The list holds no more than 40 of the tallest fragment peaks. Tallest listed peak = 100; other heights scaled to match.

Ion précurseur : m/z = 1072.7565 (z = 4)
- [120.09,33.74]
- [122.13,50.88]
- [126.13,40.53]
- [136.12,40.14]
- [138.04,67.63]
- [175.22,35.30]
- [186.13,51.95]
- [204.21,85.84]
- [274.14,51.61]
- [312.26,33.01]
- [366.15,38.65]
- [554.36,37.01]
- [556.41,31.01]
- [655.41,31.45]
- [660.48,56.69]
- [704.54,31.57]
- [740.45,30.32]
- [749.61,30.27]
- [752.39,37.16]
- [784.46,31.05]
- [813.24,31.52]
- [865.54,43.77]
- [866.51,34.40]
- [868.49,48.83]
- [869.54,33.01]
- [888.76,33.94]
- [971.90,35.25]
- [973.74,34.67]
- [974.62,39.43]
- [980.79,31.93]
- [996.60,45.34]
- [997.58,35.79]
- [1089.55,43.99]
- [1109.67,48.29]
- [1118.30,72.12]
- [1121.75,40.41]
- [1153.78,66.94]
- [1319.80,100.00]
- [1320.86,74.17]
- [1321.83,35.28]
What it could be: not identified
Precursor neutral mass: 4286.997 Da

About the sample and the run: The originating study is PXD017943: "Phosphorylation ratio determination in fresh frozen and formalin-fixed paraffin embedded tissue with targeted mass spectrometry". The sample was obtained from Homo sapiens. The sample: material: formalin-fixed paraffin-embedded brain tissue; clinical group: normal brain. Acquisition was done on Orbitrap Fusion Lumos. The fragment scans are low resolution (about ±0.5 m/z).